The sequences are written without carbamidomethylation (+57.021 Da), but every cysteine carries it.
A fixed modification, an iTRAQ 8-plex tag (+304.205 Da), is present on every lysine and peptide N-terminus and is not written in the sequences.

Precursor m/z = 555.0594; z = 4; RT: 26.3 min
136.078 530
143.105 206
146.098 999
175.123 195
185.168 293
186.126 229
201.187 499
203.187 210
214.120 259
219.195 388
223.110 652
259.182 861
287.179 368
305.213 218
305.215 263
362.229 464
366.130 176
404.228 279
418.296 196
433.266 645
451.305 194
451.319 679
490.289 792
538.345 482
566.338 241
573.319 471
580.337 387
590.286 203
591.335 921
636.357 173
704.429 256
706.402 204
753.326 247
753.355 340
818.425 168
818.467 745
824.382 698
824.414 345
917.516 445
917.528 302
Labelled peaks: 451.319 y(1) +K, 538.345 y(2) +S, 362.229 b(1) +G, 490.289 b(2) +Q, 591.335 b(3) +T, 704.429 b(4) +L, 818.467 b(5) +N, 917.528 b(6) +V, 706.402 y(4)-NH3, 573.319 b(3)-H2O, 136.078 imm(Y), 305.213 whole tag
Call: GQTLNVLVSYDANSK
Est. probability: 99%
Modified residues: only the fixed ones | Formula: C83[13C]14H161N25[15N]2O31 | Monoisotopic mass: 2216.2262 Da | Mass error: -8.0 ppm | Peptide ends: one end was not made by the enzyme

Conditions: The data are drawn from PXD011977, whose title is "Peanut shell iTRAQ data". Taxon: Arachis hypogaea. Enzyme used for proteolysis: trypsin. Instrument | TripleTOF 5600.